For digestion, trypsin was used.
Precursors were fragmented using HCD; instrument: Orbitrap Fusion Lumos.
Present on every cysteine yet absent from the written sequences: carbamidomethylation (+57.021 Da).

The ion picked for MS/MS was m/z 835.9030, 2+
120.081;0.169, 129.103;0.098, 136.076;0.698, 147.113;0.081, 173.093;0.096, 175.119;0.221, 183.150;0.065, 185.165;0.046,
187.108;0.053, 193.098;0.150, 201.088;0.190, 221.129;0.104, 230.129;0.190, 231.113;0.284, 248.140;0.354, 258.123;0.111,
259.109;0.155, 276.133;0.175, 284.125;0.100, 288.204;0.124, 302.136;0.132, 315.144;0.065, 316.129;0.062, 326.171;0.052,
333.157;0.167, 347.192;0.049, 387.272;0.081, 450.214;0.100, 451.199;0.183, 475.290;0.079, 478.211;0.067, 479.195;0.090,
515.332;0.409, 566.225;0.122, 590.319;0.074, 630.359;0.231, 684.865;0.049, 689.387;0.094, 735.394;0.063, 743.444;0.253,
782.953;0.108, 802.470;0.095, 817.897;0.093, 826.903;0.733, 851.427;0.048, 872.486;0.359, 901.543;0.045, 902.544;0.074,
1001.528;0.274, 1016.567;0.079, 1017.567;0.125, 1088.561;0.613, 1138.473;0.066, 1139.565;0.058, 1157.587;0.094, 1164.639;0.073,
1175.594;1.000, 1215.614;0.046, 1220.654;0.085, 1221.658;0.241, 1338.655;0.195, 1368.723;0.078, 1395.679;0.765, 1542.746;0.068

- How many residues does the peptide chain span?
  A total of 14 residues.

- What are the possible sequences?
  QFGYSSEELDQVIR
Match confidence: firm
Competing matches: none

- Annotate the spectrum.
  y1+ = 175.119; y2+ = 288.204; y3+ = 387.272; y4+ = 515.332; y5+ = 630.359; y6+ = 743.444; y7+ = 872.486; y8+ = 1001.528; y9+ = 1088.561; y10+ = 1175.594; y11+ = 1338.655; y12+ = 1395.679; y13+ = 1542.746; b2+ = 276.133; b3+ = 333.157; y10-H2O+ = 1157.587; b2-H2O+ = 258.123; b2-NH3+ = 259.109; b3-H2O+ = 315.144; b3-NH3+ = 316.129; b4-H2O+ = 478.211; b4-NH3+ = 479.195; b5-NH3+ = 566.225; b10-H2O+ = 1138.473; a2+ = 248.140; p-H2O++ = 826.903; F immonium = 120.081; Y immonium = 136.076